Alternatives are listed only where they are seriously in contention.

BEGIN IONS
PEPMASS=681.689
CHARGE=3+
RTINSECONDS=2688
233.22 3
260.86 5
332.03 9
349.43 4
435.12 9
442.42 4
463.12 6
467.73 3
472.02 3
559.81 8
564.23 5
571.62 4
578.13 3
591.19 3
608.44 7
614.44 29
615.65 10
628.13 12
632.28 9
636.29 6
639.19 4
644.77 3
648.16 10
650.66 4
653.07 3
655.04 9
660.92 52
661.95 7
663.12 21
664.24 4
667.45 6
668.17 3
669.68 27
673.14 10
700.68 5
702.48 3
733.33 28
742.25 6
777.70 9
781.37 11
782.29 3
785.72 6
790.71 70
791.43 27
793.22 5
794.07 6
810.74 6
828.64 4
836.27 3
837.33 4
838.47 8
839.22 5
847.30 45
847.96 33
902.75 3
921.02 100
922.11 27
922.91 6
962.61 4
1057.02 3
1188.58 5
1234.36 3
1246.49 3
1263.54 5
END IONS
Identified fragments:
y6: 777.70
y10: 1263.54
y10++: 632.28
y12++: 733.33
y13++: 790.71
y14++: 847.30
y15++: 921.02
y15+++: 614.44
b3-H2O: 332.03
a4: 435.12
y16+++ or y5: 648.16
Possible identities: {"TTFIDTTPELFEFPKTR": 0.90}
Molecular formula: C95H143N21O29
Organism: Trichococcus patagoniensis
Precursor neutral mass: 2042.045 Da

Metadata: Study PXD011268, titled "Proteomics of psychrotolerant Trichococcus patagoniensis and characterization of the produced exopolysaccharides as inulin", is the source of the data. The analysed material came from Trichococcus patagoniensis. Protease: trypsin. Spectra were recorded on LTQ Orbitrap using CID fragmentation. MS2 resolution: low (0.5 m/z tolerance).